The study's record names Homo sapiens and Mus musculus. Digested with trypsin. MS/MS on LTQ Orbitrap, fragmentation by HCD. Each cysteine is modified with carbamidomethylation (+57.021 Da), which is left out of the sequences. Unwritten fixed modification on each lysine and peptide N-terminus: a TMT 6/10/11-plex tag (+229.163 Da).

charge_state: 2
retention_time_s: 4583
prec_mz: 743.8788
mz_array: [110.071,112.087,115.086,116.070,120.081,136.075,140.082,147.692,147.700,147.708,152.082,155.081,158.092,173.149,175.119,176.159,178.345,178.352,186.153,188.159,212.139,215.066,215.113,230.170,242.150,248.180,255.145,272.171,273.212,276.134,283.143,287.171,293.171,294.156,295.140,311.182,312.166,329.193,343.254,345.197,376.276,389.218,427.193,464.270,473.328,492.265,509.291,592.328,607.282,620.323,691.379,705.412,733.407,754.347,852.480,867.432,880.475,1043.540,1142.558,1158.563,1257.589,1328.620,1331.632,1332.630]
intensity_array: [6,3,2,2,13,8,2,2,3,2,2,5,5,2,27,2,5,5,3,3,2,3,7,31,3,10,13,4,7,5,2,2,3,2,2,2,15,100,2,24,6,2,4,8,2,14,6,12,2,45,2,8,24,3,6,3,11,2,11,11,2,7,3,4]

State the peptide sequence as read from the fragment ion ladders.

Charge 2+ and m/z 743.8788 put the neutral mass of the precursor at 1485.743 Da.

y series | from C-terminus | start H2O + H+ (19.018):
y1 175.119: +156.101 = R
y2 272.171: +97.052 = P
y3 329.193: +57.022 = G
y5 607.282: +278.089 = a gap that could be D + Y, or F + M, or M + M(+15.99)
y6 754.347: +147.065 = F
y7 867.432: +113.085 = L/I
y9 1142.558: +275.126 = a gap that could be F + Q
Final y -> MH+: 344.19 = D with the terminal +229.16

b series, read from the N-terminus, starting from a proton (1.007):
b1 345.197: +344.190 = D with the terminal +229.16
b2 492.265: +147.068 = F
b3 620.323: +128.058 = Q
b4 733.407: +113.084 = L/I
b5 880.475: +147.068 = F
b6 1043.540: +163.065 = Y
b7 1158.563: +115.023 = D
Subtract the last b ion from the whole peptide (MH+, less water): 310.18 = a gap, left open

The matched peptide reads DFQLFYDGPR and has a calculated mass of 1485.746 Da. The mass differences alone cannot distinguish L from I.

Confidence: confident, 99%
Peak identities:
175.119	y1+
272.171	y2+
329.193	y3+
607.282	y5+
754.347	y6+
867.432	y7+
1142.558	y9+
345.197	b1+
492.265	b2+
620.323	b3+
733.407	b4+
880.475	b5+
1043.540	b6+
1158.563	b7+
158.092	y1-NH3+
255.145	y2-NH3+
311.182	y3-H2O+
312.166	y3-NH3+
427.193	y4-NH3+
295.140	y5-H2O++
464.270	a2+
592.328	a3+
705.412	a4+
852.480	a5+
155.081	int GP
242.150	int QL
276.134	int FQ
389.218	int FQL
112.087	imm. R-NH3
120.081	imm. F
136.075	imm. Y
230.170	intact tag